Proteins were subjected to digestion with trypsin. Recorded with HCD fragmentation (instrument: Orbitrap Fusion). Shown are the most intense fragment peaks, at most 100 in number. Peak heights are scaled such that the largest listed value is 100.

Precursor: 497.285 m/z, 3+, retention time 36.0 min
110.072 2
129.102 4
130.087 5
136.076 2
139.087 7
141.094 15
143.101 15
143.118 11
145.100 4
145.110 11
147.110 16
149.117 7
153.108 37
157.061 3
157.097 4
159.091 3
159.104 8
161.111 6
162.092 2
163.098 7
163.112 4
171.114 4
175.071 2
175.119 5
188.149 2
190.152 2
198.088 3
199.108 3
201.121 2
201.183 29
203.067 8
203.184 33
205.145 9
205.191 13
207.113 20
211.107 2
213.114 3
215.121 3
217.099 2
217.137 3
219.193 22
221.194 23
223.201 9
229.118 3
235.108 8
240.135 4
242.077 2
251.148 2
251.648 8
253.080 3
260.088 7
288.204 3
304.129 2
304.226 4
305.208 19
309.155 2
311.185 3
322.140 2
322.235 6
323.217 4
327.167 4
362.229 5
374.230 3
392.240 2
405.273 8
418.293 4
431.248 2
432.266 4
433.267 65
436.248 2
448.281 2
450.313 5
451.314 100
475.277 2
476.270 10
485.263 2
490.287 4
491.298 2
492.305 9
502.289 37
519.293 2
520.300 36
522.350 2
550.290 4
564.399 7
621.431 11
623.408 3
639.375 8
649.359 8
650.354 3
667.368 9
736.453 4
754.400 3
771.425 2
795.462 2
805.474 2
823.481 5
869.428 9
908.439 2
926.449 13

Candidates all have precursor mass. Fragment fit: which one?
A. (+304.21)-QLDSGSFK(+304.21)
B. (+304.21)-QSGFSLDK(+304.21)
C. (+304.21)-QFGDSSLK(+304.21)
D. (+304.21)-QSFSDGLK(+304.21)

(+304.21)-QSFSDGLK(+304.21), option D. Matched b and y ion counts: 2 for A, 3 for B, 4 for C and 11 for D.

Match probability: 99%
Assignments:
242.077 internal SDG-H2O
260.088 internal SDG
304.129 internal SFS-H2O
322.140 internal SFS
405.273 a1
433.267 b1
451.314 y1
492.305 a2
502.289 b2-H2O
520.300 b2
564.399 y2
621.431 y3
639.375 a3
649.359 b3-H2O
667.368 b3
736.453 y4
754.400 b4
805.474 y5-H2O
823.481 y5
869.428 b5
908.439 b6-H2O
926.449 b6